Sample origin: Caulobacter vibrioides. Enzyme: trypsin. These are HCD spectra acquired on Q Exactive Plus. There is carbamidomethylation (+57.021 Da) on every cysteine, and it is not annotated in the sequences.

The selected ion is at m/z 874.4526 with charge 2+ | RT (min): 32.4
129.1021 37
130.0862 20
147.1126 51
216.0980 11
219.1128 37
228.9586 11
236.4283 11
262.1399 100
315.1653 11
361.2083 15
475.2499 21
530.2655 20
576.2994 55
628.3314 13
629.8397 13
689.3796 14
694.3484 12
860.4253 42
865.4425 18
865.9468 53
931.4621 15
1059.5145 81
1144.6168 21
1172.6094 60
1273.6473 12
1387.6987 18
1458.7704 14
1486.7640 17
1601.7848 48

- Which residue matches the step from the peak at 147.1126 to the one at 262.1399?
  Subtraction gives 115.0273, which matches the residue mass of aspartate (D) (115.0269).

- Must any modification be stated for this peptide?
  No, none to report.

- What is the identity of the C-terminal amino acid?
  It is lysine (K).

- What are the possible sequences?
  FAVGDRVDAQITNVDK (99%)

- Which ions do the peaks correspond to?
  262.14 is y2, 1059.51 is b10, 1172.61 is b11, 576.30 is y5, 865.95 is p-NH3++, 147.11 is y1, 1601.78 is b15, 860.43 is b8, 219.11 is b2, 129.10 is y1-H2O, 475.25 is y4, 1144.62 is a11, 130.09 is y1-NH3, 530.27 is b10++, 865.44 is p-H2O++, 1387.70 is b13, 1486.76 is b14, 361.21 is y3, 931.46 is b9, 689.38 is y6, 1458.77 is a14, 629.84 is y11++, 1273.65 is b12, 694.35 is b13++, 216.10 is int(TN), 315.17 is int(TNV)